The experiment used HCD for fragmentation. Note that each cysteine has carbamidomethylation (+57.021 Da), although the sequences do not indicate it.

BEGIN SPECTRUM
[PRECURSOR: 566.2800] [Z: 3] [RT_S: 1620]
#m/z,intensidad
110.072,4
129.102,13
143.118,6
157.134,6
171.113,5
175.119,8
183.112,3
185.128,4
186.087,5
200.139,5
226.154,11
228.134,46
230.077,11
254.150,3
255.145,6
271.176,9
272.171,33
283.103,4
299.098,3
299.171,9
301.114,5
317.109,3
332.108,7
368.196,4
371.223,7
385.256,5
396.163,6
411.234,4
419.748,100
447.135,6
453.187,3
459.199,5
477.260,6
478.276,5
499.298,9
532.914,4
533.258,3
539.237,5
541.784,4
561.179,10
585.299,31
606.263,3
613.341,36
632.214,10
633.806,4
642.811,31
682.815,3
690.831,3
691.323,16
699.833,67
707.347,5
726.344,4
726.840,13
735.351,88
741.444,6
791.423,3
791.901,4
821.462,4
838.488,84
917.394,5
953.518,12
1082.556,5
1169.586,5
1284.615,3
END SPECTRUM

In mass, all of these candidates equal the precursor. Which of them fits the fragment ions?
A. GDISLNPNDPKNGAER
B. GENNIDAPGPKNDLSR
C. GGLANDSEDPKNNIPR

Option C. The matched b and y ions number 1 for A, 4 for B and 21 for C.

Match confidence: 99%
Fragment annotation:
- 143.118: internal GL-CO
- 157.134: internal LA-CO
- 171.113: internal GL
- 175.119: y1
- 185.128: internal LA
- 186.087: internal AN
- 200.139: a3
- 226.154: internal PK
- 228.134: b3
- 230.077: internal ND
- 255.145: y2-NH3
- 271.176: a4
- 272.171: y2
- 299.098: internal NDS-H2O
- 299.171: b4
- 301.114: internal AND
- 317.109: internal NDS
- 332.108: internal DSE
- 371.223: y6 2+
- 385.256: y3
- 411.234: y7-NH3 2+
- 419.748: y7 2+
- 447.135: internal DSED
- 477.260: y8 2+
- 499.298: y4
- 541.784: y9 2+
- 585.299: y10 2+
- 613.341: y5
- 633.806: y11-H2O 2+
- 642.811: y11 2+
- 690.831: y12-H2O 2+
- 691.323: y12-NH3 2+
- 699.833: y12 2+
- 726.344: y13-H2O 2+
- 726.840: y13-NH3 2+
- 735.351: y13 2+
- 791.901: y14 2+
- 821.462: y7-NH3
- 838.488: y7
- 953.518: y8
- 1082.556: y9
- 1169.586: y10
- 1284.615: y11